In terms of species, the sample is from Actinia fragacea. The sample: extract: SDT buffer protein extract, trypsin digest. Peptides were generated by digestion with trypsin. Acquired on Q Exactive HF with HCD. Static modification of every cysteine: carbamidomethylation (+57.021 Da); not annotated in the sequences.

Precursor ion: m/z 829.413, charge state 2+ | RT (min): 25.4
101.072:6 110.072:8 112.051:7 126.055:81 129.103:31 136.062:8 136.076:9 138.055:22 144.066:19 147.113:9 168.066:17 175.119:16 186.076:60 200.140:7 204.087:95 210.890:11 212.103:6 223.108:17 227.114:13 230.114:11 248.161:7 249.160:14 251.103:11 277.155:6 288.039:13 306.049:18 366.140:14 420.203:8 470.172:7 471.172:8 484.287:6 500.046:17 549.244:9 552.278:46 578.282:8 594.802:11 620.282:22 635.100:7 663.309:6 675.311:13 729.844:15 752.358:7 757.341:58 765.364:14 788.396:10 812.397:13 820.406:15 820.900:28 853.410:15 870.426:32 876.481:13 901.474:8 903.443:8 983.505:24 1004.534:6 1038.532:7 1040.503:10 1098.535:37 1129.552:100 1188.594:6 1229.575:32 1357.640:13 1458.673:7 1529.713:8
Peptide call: KATQMDIIHAENMR, probability 0.99
Modifications: none | Intensity explained: 33% | Bonds covered: 12 of 13 | Order not fixed by the main ion series: N12-M13
Peak identities:
- y1, 175.119
- y3, 420.203
- y4, 549.244
- y5, 620.282
- y6, 757.341
- y7, 870.426
- y8, 983.505
- y9, 1098.535
- y10, 1229.575
- y11, 1357.640
- y12, 1458.673
- y12(2+), 729.844
- y13, 1529.713
- y13(2+), 765.364
- b2, 200.140
- b6, 675.311
- b7, 788.396
- b8, 901.474
- b9, 1038.532
- prec-H2O(2+), 820.406
- prec-NH3(2+), 820.900
- immonium Q, 101.072
- immonium H, 110.072